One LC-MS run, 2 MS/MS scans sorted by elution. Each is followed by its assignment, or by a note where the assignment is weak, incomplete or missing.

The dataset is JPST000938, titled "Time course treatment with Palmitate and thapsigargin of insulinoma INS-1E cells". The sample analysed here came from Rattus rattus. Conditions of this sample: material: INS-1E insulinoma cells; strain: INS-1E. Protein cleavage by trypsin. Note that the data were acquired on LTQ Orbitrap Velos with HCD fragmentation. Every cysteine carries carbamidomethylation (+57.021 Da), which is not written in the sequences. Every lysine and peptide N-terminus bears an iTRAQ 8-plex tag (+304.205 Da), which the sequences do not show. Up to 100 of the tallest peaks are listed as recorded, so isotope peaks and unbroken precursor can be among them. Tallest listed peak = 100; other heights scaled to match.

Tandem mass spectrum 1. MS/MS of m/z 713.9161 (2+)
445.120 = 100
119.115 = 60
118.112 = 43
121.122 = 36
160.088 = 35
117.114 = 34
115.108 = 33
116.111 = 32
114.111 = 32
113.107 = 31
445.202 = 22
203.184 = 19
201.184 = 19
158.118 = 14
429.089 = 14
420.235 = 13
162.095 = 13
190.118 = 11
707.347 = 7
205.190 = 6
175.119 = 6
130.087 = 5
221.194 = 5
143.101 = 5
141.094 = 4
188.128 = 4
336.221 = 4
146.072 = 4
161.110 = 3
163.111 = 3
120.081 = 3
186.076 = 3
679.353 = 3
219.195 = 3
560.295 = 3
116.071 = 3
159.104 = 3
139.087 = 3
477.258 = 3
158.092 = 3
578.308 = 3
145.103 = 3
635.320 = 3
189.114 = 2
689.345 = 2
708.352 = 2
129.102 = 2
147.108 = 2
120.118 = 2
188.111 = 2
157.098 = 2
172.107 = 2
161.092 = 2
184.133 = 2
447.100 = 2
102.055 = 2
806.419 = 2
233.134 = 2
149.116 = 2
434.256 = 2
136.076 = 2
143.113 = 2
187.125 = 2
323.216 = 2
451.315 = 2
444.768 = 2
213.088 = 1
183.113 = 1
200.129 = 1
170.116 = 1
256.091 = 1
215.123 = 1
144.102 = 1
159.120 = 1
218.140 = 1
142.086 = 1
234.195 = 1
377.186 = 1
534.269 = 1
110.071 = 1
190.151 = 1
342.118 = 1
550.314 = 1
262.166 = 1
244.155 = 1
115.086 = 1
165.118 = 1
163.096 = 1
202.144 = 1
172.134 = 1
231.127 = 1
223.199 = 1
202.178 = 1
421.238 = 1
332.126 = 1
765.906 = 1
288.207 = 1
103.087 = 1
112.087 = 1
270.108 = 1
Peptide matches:
1) DGTEVAVK, 0.85
Modifications: only the fixed ones | Chemical formula: C48[13C]14H107N15[15N]2O20 | Theoretical neutral mass: 1425.8289 Da | Precursor error: -7.9 ppm | Share of listed intensity explained: 47% | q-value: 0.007 | From protein: Atypical kinase COQ8B, mitochondrial (Coq8b, Q6AY19) | Position in protein: 226-233
Interpreted peaks: 102.055 -> Imm-E | 113.107 -> tag reporter | 114.111 -> tag reporter | 115.108 -> tag reporter | 116.111 -> tag reporter | 117.114 -> tag reporter | 118.112 -> tag reporter | 119.115 -> tag reporter | 120.118 -> tag reporter | 121.122 -> tag reporter | 420.235 -> b1 | 421.238 -> b1 isotope | 451.315 -> y1 | 477.258 -> b2 | 550.314 -> a3 | 560.295 -> b3-H2O | 578.308 -> b3 | 679.353 -> a4 | 689.345 -> b4-H2O | 707.347 -> b4 | 708.352 -> b4 isotope | 806.419 -> b5

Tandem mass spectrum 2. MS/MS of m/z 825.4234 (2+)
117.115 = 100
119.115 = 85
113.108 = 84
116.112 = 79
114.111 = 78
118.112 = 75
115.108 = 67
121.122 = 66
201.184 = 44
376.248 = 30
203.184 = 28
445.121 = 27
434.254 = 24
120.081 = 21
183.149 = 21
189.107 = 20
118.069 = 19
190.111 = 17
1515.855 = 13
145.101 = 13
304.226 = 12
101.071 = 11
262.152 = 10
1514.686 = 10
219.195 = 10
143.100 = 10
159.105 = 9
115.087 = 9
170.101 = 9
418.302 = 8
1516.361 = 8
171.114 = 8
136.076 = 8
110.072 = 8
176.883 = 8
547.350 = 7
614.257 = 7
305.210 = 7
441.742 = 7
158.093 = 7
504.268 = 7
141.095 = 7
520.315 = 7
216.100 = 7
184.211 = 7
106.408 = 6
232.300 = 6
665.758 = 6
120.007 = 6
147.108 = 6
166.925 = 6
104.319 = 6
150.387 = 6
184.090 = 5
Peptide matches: no reliable match